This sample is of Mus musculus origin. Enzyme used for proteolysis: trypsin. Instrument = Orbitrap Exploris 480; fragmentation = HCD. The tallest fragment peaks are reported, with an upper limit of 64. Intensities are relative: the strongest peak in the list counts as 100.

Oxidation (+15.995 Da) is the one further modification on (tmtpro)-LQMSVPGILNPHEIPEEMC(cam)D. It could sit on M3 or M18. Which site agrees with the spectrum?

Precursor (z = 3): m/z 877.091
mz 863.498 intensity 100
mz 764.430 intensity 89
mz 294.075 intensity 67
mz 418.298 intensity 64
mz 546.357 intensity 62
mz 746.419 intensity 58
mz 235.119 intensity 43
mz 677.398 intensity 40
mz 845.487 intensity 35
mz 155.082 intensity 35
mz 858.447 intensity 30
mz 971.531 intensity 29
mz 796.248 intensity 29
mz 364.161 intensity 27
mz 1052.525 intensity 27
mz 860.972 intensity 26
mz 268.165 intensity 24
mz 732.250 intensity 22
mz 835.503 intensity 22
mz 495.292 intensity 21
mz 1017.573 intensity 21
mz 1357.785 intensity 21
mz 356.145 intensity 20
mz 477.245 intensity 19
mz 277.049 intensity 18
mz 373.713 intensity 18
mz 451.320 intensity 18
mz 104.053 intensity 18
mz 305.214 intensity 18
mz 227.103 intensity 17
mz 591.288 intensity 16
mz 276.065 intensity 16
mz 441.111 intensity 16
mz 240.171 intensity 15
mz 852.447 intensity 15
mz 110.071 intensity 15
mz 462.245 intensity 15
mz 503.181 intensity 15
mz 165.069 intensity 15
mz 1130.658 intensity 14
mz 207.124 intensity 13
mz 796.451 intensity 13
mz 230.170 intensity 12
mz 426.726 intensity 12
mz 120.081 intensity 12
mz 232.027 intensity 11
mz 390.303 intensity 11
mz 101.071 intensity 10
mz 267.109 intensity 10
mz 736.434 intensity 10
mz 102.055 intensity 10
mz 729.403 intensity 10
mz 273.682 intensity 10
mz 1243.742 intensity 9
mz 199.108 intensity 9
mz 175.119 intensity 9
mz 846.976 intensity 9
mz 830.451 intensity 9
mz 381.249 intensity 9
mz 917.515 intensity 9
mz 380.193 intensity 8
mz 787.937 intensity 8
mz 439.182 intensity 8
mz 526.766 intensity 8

The site is M18: (tmtpro)-LQMSVPGILNPHEIPEEM(ox)C(cam)D. There is a fit between b3+ at 677.398, b4+ at 764.430 and b5+ at 863.498 and M18, and none between b3+ at 677.398, b4+ at 764.430 and b5+ at 863.498 and M3.

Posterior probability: 99%
Fragment assignments:
y2+ 294.075
y3+ 441.111
y6+ 796.248
b1+ 418.298
b2+ 546.357
b3+ 677.398
b4+ 764.430
b5+ 863.498
b7+ 1017.573
b8+ 1130.658
b9+ 1243.742
b10+ 1357.785
b12++ 796.451
b13++ 860.972
b14++ 917.515
y2-H2O+ 276.065
y6-CH4SO+ 732.250
b4-H2O+ 746.419
b5-H2O+ 845.487
b12-NH3++ 787.937
a1+ 390.303
a4+ 736.434
a5+ 835.503
internal PG 155.082
internal PE-CO 199.108
internal PH-CO 207.124
internal PE 227.103
internal PH 235.119
internal HE 267.109
internal PGI 268.165
internal PEE 356.145
internal PHE 364.161
internal HEI 380.193
internal PGIL 381.249
internal LNPH 462.245
internal PHEI 477.245
internal PGILN 495.292
internal PEEM(ox) 503.181
immonium Q 101.071
immonium E 102.055
immonium M 104.053
immonium H 110.071
tag ion 305.214